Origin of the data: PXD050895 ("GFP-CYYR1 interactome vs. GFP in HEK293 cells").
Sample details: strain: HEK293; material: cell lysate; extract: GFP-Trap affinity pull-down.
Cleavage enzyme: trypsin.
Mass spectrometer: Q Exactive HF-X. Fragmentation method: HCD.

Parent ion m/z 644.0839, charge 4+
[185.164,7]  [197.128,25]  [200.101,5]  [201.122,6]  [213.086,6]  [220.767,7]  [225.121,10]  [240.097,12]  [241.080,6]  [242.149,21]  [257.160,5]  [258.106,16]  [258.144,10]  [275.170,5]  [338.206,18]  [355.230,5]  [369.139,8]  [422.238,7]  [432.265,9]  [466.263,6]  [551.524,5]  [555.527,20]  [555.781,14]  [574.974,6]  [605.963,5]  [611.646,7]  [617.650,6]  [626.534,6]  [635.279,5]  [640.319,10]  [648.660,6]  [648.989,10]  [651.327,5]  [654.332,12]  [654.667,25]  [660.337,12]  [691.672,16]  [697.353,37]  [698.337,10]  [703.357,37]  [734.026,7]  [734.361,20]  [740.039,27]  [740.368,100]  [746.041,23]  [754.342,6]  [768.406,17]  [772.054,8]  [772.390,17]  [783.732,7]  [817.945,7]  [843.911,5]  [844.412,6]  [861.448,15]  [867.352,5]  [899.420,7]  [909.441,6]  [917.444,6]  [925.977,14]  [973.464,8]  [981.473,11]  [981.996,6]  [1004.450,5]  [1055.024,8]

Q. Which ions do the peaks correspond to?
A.
* 197.13 = a(2)
* 225.12 = b(2)
* 257.16 = y(2)-18
* 258.14 = y(2)-17
* 275.17 = y(2)
* 338.21 = b(3)
* 355.23 = int LLQ
* 422.24 = y(3)
* 466.26 = b(4)
* 617.65 = y(15)^3
* 660.34 = y(16)^3
* 703.36 = y(17)^3
* 746.04 = y(18)^3
* 768.41 = y(12)^2
* 783.73 = y(19)^3
* 817.95 = y(13)^2
* 861.45 = y(14)^2
* 925.98 = y(15)^2

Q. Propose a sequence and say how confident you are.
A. {"[-17.0265]-QLLQEQESVKQAHLRNEHFQK": "secure"}